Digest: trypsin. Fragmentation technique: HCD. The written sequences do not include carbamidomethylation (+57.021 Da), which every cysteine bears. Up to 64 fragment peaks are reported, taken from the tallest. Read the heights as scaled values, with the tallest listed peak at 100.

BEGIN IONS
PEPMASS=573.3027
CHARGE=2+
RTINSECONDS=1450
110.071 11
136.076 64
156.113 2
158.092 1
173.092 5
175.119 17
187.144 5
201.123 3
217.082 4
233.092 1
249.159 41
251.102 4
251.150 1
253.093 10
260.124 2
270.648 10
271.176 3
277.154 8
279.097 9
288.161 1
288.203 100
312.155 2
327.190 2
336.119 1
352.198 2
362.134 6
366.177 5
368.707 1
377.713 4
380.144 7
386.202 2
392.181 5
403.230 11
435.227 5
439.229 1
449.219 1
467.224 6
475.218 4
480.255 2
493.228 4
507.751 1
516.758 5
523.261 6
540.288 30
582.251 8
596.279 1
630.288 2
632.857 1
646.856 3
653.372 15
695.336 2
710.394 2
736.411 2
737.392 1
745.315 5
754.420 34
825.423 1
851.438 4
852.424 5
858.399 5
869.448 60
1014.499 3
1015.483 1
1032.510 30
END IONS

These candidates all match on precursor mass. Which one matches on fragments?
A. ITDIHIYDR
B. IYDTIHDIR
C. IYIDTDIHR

Answer: B, IYDTIHDIR. Matched b and y fragment ions: 3 for A, 17 for B and 8 for C.

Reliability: 99%
Assigned peaks: y(2) = 288.203, imm Y = 136.076, y(7) = 869.448, a(2) = 249.159, y(6) = 754.420, y(8) = 1032.510, y(4) = 540.288, y(1) = 175.119, y(5) = 653.372, imm H = 110.071, y(3) = 403.230, int HD = 253.093, y(4)^2+ = 270.648, int YD = 279.097, b(2) = 277.154, int YDT = 380.144, y(4)-NH3 = 523.261, int DTIH = 467.224, int YDT-H2O = 362.134, y(8)^2+ = 516.758, y(7)-NH3 = 852.424, b(3) = 392.181, y(7)^2+ = 435.227, int IHD = 366.177, b(7) = 858.399, int DT = 217.082, y(7)-H2O = 851.438, b(4)-H2O = 475.218, int YD-CO = 251.102, b(4) = 493.228, y(6)^2+ = 377.713, y(8)-H2O = 1014.499, y(2)-NH3 = 271.176, y(5)^2+ = 327.190, y(6)-H2O = 736.411, int TIH = 352.198, y(3)-NH3 = 386.202, y(6)-H2O^2+ = 368.707, int IH = 251.150, y(1)-NH3 = 158.092, y(6)-NH3 = 737.392, y(8)-NH3 = 1015.483, y(8)-H2O^2+ = 507.751